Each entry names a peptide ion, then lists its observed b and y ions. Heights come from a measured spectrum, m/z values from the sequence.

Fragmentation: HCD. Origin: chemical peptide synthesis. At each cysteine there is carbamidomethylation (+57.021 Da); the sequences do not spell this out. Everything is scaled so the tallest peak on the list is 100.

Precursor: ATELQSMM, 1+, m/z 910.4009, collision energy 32
- m/z 150.06 intensité 15 y1
- m/z 173.09 intensité 31 b2
- m/z 281.10 intensité 12 y2
- m/z 302.13 intensité 100 b3
- m/z 368.13 intensité 6 y3
- m/z 415.22 intensité 45 b4
- m/z 496.19 intensité 10 y4
- m/z 543.28 intensité 9 b5
- m/z 630.31 intensité 13 b6

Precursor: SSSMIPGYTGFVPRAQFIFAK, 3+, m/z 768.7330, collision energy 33
- m/z 147.11 intensité 17 y1
- m/z 175.07 intensité 3 b2
- m/z 183.11 intensité 8 y3++
- m/z 218.15 intensité 16 y2
- m/z 262.10 intensité 5 b3
- m/z 365.22 intensité 21 y3
- m/z 393.14 intensité 5 b4
- m/z 478.30 intensité 4 y4
- m/z 506.23 intensité 6 b5
- m/z 625.37 intensité 3 y5
- m/z 690.89 intensité 5 y12++
- m/z 741.42 intensité 9 y13++
- m/z 822.95 intensité 4 y14++
- m/z 851.46 intensité 13 y15++
- m/z 899.99 intensité 100 y16++
- m/z 1077.62 intensité 12 y9
- m/z 1176.69 intensité 3 y10
- m/z 1323.76 intensité 3 y11
- m/z 1380.78 intensité 5 y12
- m/z 1481.83 intensité 5 y13
- m/z 1701.91 intensité 2 y15

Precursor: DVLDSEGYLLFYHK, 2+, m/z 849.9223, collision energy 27
- m/z 147.11 intensité 74 y1
- m/z 215.10 intensité 100 b2
- m/z 284.17 intensité 46 y2
- m/z 447.24 intensité 48 y3
- m/z 594.30 intensité 39 y4
- m/z 628.82 intensité 30 y10++
- m/z 742.87 intensité 64 y12++
- m/z 820.47 intensité 44 y6
- m/z 1040.56 intensité 88 y8
- m/z 1256.63 intensité 81 y10
- m/z 1371.66 intensité 93 y11

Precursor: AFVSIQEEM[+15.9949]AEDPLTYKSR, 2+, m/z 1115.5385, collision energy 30
- m/z 175.12 intensité 3 y1
- m/z 219.11 intensité 24 b2
- m/z 262.15 intensité 9 y2
- m/z 318.18 intensité 11 b3
- m/z 390.25 intensité 13 y3
- m/z 405.21 intensité 11 b4
- m/z 518.30 intensité 2 b5
- m/z 553.31 intensité 15 y4
- m/z 654.36 intensité 11 y5
- m/z 864.49 intensité 100 y7
- m/z 956.95 intensité 7 y16++
- m/z 979.52 intensité 16 y8
- m/z 1006.49 intensité 3 y17++
- m/z 1108.56 intensité 11 y9
- m/z 1179.60 intensité 12 y10
- m/z 1326.64 intensité 4 y11
- m/z 1366.58 intensité 7 b12
- m/z 1455.68 intensité 4 y12
- m/z 1584.72 intensité 3 y13
- m/z 1712.78 intensité 3 y14

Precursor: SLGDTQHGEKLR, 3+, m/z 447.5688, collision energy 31
- m/z 175.12 intensité 4 y1
- m/z 201.12 intensité 10 b2
- m/z 288.20 intensité 2 y2
- m/z 370.21 intensité 8 y6++
- m/z 416.30 intensité 2 y3
- m/z 484.77 intensité 15 y8++
- m/z 542.28 intensité 8 y9++
- m/z 570.79 intensité 100 y10++
- m/z 602.36 intensité 12 y5
- m/z 627.33 intensité 5 y11++
- m/z 739.42 intensité 11 y6

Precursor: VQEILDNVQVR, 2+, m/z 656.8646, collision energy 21
- m/z 175.12 intensité 12 y1
- m/z 228.13 intensité 80 b2
- m/z 274.19 intensité 9 y2
- m/z 357.18 intensité 53 b3
- m/z 402.25 intensité 17 y3
- m/z 422.24 intensité 1 y7++
- m/z 470.26 intensité 36 b4
- m/z 501.31 intensité 8 y4
- m/z 543.30 intensité 5 y9++
- m/z 583.34 intensité 17 b5
- m/z 607.33 intensité 22 y10++
- m/z 615.36 intensité 13 y5
- m/z 698.37 intensité 6 b6
- m/z 730.38 intensité 54 y6
- m/z 812.41 intensité 2 b7
- m/z 843.47 intensité 75 y7
- m/z 911.48 intensité 7 b8
- m/z 956.55 intensité 42 y8
- m/z 1039.54 intensité 3 b9
- m/z 1085.59 intensité 100 y9
- m/z 1138.61 intensité 6 b10